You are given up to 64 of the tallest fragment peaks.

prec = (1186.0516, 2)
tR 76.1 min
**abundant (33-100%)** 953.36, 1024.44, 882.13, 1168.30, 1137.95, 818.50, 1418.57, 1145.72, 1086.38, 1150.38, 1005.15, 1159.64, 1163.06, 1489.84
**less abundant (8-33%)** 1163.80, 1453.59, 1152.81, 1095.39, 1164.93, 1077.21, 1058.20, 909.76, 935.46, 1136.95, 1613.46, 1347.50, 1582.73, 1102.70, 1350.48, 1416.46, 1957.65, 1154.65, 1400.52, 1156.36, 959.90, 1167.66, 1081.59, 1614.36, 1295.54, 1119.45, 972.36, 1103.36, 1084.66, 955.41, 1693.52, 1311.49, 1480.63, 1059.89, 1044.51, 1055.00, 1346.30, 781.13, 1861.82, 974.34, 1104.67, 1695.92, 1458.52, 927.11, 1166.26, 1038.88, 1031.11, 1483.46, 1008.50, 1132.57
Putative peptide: AFVEVNEEGTEAAAATAGM(ox)MTVR, about even, 55%; AFVEVNEEGTEAAAATAGMM(ox)TVR, about even, 45%
Fragment assignments, taking the likeliest candidate: 953.36 y9 | 1024.44 y10 | 1418.57 b14 | 1150.38 y22++ | 1453.59 y15 | 1095.39 y11 | 1077.21 y21++ | 935.46 y9-H2O | 1347.50 b13 | 1582.73 y16 | 1400.52 b14-H2O | 1295.54 y13

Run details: Protein digestion was performed with trypsin. For these measurements the instrument was Orbitrap Fusion Lumos and fragmentation was done by CID. MS2 resolution: low (0.5 m/z tolerance).